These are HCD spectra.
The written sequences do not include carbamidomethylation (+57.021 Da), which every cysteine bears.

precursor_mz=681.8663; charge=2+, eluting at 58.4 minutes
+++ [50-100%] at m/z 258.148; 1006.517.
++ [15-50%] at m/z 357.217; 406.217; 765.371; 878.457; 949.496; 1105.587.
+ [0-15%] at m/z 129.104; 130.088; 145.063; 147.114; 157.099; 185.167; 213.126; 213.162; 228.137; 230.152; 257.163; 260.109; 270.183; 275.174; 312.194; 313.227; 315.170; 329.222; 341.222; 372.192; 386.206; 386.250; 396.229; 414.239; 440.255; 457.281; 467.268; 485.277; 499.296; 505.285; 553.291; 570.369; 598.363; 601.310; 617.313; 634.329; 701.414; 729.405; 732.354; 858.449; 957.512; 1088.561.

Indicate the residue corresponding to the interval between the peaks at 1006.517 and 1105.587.
Gap of 99.070 observed, consistent with residue mass 99.068 for valine (V).

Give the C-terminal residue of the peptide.
That is lysine (K).

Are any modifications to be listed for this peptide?
The answer is no.

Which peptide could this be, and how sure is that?
#1 SGIVGALMEVMQK 0.99

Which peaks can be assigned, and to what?
258.148 [b3], 1006.517 [y9], 765.371 [y6], 1105.587 [y10], 878.457 [y7], 357.217 [b4], 949.496 [y8], 406.217 [y3], 329.222 [a4], 634.329 [y5], 485.277 [b6], 505.285 [y4], 275.174 [y2], 147.114 [y1], 598.363 [b7], 457.281 [a6], 414.239 [b5], 467.268 [b6-H2O], 228.137 [internal VGA], 230.152 [a3], 957.512 [b10], 341.222 [internal IVGA], 257.163 [y2-H2O], 185.167 [internal IV-CO], 729.405 [b8], 213.162 [internal IV], 858.449 [b9], 396.229 [b5-H2O], 570.369 [a7], 130.088 [y1-NH3], 129.104 [y1-H2O], 157.099 [internal VG], 1088.561 [b11], 701.414 [a8], 145.063 [b2], 270.183 [internal GIV], 260.109 [internal MQ]

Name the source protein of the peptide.
Actin nucleation-promoting factor WASL (WASL, O00401), residues 465 to 477.